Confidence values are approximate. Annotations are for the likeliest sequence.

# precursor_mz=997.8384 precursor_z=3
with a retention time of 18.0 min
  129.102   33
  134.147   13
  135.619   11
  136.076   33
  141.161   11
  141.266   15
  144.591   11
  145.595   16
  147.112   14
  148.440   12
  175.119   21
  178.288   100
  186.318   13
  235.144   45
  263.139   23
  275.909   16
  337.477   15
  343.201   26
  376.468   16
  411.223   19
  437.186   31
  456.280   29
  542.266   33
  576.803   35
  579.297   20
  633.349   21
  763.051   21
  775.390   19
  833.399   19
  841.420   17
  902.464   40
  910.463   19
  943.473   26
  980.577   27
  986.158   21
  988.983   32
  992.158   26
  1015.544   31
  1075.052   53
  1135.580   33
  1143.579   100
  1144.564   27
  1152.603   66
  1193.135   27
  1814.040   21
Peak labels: 147.112 -> y1 +K; 902.464 -> y7; 1015.544 -> y8 +L; 1152.603 -> y9 +H; 576.803 -> y9^2+; 633.349 -> y10^2+ +I; 1075.052 -> y19^2+; 1143.579 -> y20^2+ +H; 910.463 -> y24^3+; 263.139 -> b2 +YV; 988.983 -> b18^2+; 129.102 -> y1-H2O; 1135.580 -> y9-NH3; 235.144 -> a2; 992.158 -> p-NH3^3+; 136.076 -> imm Y
Hits:
1. YVGTWVHGQQEGAAELIHLNHRYQGK - 90%
Modifications: none; Calculated mass: 2990.4900 Da; Precursor error: +1.1 ppm; Share of listed intensity explained: 48%; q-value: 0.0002; Organism: Mus musculus; Order not fixed by the main ion series: Y1-V2, G3-V6, G8-L16, N20-G25

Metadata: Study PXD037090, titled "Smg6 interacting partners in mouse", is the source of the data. The sample under study is from Mus musculus. The protease here was trypsin. MS/MS on LTQ Orbitrap Elite, fragmentation by HCD.